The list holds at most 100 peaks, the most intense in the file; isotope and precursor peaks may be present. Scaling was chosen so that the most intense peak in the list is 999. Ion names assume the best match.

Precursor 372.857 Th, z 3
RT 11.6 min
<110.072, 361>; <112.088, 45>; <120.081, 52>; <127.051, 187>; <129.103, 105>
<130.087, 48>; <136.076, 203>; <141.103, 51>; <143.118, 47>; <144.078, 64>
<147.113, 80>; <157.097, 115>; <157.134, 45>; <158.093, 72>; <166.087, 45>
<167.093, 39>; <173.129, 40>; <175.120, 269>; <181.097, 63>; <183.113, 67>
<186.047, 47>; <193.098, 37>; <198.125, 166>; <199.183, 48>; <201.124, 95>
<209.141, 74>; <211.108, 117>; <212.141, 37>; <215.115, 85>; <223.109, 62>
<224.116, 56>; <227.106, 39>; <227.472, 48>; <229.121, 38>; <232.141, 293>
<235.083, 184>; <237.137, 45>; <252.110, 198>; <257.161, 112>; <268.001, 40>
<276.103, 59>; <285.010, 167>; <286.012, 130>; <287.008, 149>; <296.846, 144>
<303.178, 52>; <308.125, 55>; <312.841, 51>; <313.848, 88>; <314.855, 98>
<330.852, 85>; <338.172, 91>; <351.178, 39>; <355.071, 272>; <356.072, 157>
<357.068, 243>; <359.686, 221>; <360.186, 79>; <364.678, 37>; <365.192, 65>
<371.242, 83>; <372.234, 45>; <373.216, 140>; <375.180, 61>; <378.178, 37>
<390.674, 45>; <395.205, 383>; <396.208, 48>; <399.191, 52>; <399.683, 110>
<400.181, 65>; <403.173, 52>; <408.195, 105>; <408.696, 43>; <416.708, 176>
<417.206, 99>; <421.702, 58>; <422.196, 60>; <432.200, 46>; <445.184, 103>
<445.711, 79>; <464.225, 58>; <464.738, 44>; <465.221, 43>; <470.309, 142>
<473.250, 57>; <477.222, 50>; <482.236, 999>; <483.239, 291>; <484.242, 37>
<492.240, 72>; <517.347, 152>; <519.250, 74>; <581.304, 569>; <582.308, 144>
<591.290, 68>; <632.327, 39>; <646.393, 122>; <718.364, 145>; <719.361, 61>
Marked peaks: y1 +R 175.120; y2 +G 232.141; y3 +Y 395.205; y4 +S 482.236; y5 +V 581.304; y6 +H 718.364; y6^2 359.686; y7^2 +N 416.708; y8^2 +L 473.250; y1-NH3 158.093; y2-NH3 215.115; y3-NH3 378.178; y4-H2O 464.225; y7-NH3^2 408.195; y8-NH3^2 464.738; a1 144.078; a2 257.161; internal-HV-CO 209.141; internal-NH-CO 224.116; internal-HV 237.137; internal-NH 252.110; internal-SYG 308.125; internal-NHV 351.178; internal-LNH 365.192; imm(H) 110.072; imm(R-NH3) 112.088; imm(Y) 136.076; y6^2 13C 360.186; y3 13C 396.208; y7-NH3^2 13C 408.696; y7^2 13C 417.206; y4 13C 483.239; y4 13C2 484.242; y5 13C 582.308; y6 13C 719.361
Leading candidate: [+57.0215]-NLNHVSYGR - 90%
Matched intensity: 50%; Backbone bonds with an ion: 8 of 8; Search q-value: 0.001; Measured neutral mass: 1115.549 Da; Residues the ladder does not order: none

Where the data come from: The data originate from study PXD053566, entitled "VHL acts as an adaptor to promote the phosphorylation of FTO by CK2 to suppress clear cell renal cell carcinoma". The origin of the sample is Homo sapiens. Peptides were produced with trypsin as the protease. MS2 spectra: HCD, acquired on Q Exactive HF.